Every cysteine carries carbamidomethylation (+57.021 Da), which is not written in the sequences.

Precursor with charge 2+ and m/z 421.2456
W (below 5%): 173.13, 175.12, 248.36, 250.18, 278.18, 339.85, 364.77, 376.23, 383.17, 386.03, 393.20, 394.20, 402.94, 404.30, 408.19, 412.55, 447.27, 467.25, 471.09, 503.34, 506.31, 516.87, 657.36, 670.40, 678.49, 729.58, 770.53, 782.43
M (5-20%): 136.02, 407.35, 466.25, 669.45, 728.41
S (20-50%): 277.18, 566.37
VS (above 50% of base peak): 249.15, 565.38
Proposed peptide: YIVAFTK (99%)
Mods: none | Share of listed intensity explained: 77% | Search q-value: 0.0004 | Neutral mass: 840.477 Da | Stretches of unproven order: F5-K7
Assignments:
466.25	y4
565.38	y5
678.49	y6
277.18	b2
376.23	b3
447.27	b4
249.15	a2
467.25	y4 iso1
566.37	y5 iso1

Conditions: The sample was taken from Cutibacterium granulosum DSM 20700. Digest: trypsin. Instrument: Orbitrap Fusion Lumos; fragmentation: CID. Fragment masses are of low resolution, good to about 0.5 m/z.